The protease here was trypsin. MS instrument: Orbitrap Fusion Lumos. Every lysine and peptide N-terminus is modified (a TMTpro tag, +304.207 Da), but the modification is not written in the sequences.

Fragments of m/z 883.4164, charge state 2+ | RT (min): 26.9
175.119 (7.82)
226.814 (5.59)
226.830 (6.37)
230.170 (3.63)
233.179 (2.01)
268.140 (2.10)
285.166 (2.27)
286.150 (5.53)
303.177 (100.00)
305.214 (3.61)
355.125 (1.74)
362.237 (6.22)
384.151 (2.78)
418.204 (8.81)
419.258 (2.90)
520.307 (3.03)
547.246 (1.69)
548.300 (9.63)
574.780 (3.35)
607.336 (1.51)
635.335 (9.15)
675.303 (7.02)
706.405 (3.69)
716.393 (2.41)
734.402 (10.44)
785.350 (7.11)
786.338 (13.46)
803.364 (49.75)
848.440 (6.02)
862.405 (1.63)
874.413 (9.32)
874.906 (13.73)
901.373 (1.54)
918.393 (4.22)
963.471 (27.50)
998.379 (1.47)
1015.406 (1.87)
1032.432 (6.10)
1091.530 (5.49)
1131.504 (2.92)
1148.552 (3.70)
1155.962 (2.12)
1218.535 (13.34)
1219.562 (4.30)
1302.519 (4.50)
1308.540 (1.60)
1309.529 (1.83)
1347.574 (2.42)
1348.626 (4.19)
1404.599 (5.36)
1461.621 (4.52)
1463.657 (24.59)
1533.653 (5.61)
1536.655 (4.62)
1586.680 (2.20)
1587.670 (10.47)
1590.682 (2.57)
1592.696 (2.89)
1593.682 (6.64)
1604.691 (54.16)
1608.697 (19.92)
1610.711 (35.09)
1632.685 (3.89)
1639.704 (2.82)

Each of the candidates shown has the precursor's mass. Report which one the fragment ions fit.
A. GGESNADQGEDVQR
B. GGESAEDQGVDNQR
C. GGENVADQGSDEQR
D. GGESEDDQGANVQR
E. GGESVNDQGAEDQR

The answer is GGESVNDQGAEDQR, option E.

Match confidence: 99%
Matched peaks:
  303.177 y2+
  803.364 y7+
  963.471 b7+
  1463.657 b12+
  874.906 precursor-NH3++
  786.338 y7-NH3+
  1218.535 y11+
  734.402 b5+
  548.300 b3+
  874.413 precursor-H2O++
  635.335 b4+
  418.204 y3+
  175.119 y1+
  785.350 y7-H2O+
  675.303 y6+
  362.237 b1+
  1032.432 y9+
  848.440 b6+
  286.150 y2-NH3+
  1091.530 b8+
  1404.599 y13+
  918.393 y8+
  1348.626 b11+
  1148.552 b9+
  706.405 a5+
  305.214 tag ion
  520.307 a3+
  1131.504 y10+
  419.258 b2+
  1347.574 y12+
  716.393 b5-H2O+
  285.166 y2-H2O+
  1015.406 y9-NH3+
  547.246 y4+
  901.373 y8-NH3+
  607.336 a4+